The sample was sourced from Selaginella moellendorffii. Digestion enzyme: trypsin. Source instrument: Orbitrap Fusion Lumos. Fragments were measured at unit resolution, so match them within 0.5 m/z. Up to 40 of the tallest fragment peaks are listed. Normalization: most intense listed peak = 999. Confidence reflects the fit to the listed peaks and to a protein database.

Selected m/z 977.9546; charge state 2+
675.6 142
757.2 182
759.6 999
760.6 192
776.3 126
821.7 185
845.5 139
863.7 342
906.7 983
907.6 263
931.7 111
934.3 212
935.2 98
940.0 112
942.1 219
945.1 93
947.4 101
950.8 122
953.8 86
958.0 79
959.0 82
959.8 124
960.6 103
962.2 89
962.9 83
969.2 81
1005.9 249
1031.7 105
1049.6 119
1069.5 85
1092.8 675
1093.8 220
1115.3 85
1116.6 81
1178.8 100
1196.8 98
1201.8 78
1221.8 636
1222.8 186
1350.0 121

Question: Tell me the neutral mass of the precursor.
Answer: The expression (m/z − 1.00728) × 2 evaluates to 1953.895 Da.

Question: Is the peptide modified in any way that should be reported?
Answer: Reportable modification: yes; cyclisation to pyroglutamate on the N-terminus.

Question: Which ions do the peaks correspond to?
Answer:
y7: 759.6
y8: 906.7
y9: 1005.9
y10: 1092.8
y11: 1221.8
y12: 1350.0
y12²⁺: 675.6
y13²⁺: 757.2
y14²⁺: 821.7
b7: 863.7
b9: 1049.6
b10: 1196.8
b7-H2O: 845.5
b9-H2O: 1031.7
b10-H2O: 1178.8
prec-H2O²⁺: 969.2
y7 M+1: 760.6
y8 M+1: 907.6
y10 M+1: 1093.8
y11 M+1: 1222.8

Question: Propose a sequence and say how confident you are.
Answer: [-17.0265]-QSDEYKESVFPSEVTAR (99%)

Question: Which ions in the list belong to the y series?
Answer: y7, y8, y9, y10, y11, y12, y13 and y14.

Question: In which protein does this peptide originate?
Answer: transketolase (SELMODRAFT_161485, D8T6I4), residues 563 to 579 (shared; other genes: 1).

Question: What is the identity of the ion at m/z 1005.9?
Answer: mz=1005.9; ion=y9; description=the last 9 residues (VFPSEVTAR), charge 1+

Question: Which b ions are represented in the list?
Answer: b7, b9 and b10.